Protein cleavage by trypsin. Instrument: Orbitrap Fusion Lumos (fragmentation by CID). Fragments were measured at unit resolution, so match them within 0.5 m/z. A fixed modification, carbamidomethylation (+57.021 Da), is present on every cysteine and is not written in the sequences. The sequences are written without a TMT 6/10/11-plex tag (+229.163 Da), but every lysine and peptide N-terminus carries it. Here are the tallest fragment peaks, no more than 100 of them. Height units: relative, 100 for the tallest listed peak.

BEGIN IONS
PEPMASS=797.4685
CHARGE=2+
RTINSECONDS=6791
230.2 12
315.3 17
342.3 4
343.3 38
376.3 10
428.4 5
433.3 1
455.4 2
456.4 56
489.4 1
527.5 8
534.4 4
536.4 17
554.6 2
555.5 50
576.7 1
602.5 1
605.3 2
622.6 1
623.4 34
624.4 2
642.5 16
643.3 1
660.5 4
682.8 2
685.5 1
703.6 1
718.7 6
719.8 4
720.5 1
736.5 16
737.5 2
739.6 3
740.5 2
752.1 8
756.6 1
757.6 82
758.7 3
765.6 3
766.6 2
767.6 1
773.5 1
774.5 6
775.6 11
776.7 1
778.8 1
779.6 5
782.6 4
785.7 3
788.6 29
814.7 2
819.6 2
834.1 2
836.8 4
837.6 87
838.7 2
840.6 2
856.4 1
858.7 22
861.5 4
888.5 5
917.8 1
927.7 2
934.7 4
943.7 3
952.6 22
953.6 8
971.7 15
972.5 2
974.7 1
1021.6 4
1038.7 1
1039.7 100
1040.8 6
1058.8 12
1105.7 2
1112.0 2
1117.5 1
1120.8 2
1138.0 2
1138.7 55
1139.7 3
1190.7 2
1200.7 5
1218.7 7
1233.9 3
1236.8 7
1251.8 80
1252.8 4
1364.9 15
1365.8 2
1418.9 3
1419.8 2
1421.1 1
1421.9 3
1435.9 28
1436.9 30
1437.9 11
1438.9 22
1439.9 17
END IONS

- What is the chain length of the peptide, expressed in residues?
  Number of residues: 10.

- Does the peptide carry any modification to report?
  No reportable modification.

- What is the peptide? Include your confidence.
  ILVSDTLSCK
Posterior probability: 99%
Close rivals: none

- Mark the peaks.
  y1 at 376.3 | y2 at 536.4 | y3 at 623.4 | y4 at 736.5 | y5 at 837.6 | y6 at 952.6 | y7 at 1039.7 | y8 at 1138.7 | y9 at 1251.8 | b1 at 343.3 | b2 at 456.4 | b3 at 555.5 | b4 at 642.5 | b5 at 757.6 | b6 at 858.7 | b7 at 971.7 | b8 at 1058.8 | b9 at 1218.7 | y6-H2O at 934.7 | y7-H2O at 1021.6 | y9-H2O at 1233.9 | b5-H2O at 739.6 | b6-H2O at 840.6 | b9-H2O at 1200.7 | a1 at 315.3 | a2 at 428.4 | a3 at 527.5 | a7 at 943.7 | parent-H2O^2 at 788.6 | y3+i at 624.4 | y4+i at 737.5 | b5+i at 758.7 | y5+i at 838.7 | b7+i at 972.5 | y8+i at 1139.7 | y9+i at 1252.8

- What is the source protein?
  Tyrosine-protein kinase Lck (LCK, P06239), residues 370 to 379.

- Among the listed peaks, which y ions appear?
  y1, y2, y3, y4, y5, y6, y7, y8 and y9.

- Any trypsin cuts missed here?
  It has none.